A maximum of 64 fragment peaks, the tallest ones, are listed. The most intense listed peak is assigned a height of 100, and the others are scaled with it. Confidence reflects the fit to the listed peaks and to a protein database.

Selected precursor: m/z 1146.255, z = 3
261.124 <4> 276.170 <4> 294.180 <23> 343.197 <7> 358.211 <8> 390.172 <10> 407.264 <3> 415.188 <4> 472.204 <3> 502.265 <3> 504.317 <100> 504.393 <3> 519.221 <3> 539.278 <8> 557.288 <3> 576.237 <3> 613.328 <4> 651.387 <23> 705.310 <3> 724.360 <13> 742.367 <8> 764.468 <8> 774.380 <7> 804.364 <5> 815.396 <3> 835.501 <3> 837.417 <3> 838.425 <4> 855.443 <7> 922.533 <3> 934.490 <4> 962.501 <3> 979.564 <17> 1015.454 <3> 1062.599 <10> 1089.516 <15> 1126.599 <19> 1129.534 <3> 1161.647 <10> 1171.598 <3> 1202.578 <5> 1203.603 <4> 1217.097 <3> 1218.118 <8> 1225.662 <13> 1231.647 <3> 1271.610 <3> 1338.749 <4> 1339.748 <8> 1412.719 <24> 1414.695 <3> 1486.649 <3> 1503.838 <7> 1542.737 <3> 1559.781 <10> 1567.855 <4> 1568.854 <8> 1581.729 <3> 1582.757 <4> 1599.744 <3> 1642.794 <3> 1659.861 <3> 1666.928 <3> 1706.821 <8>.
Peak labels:
m/z 294.18: y2
m/z 407.26: y3
m/z 504.32: y4
m/z 651.39: y5
m/z 764.47: y6
m/z 835.50: y7
m/z 922.53: y8
m/z 979.56: y9
m/z 1126.60: y10
m/z 1225.66: y11
m/z 613.33: y11 2+
m/z 1338.75: y12
m/z 1567.86: y14
m/z 1666.93: y15
m/z 557.29: b6
m/z 742.37: b8
m/z 855.44: b9
m/z 1129.53: b12
m/z 1486.65: b15
m/z 1599.74: b16
m/z 276.17: y2-H2O
m/z 1062.60: y10-CH4SO
m/z 539.28: b6-H2O
m/z 724.36: b8-H2O
m/z 838.43: b9-NH3
m/z 1581.73: b16-H2O
m/z 1582.76: b16-NH3
m/z 343.20: internal TQL
m/z 358.21: internal LFP
Assignment: EVVGTANALC(cam)GGWGNLGGGVTQLVM(ox)GSALFPLFK
Certainty: almost certain, 99%
Modifications: carbamidomethylation on C10 and oxidation on M25
Formula: C154H242N40O45S2
Intensity explained: 62%
Cleavages seen: 19 of 33
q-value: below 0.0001
Precursor neutral mass: 3435.743 Da
Stretches of unproven order: E1-A6, N7-A8, C10-G12, W13-N15, T21-Q22, F33-K34

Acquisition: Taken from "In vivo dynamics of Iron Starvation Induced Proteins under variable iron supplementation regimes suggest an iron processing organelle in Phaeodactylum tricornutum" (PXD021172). Source organism: Phaeodactylum tricornutum. Sample details: material: cells. Protease used: trypsin. Instrument used: Q Exactive Plus.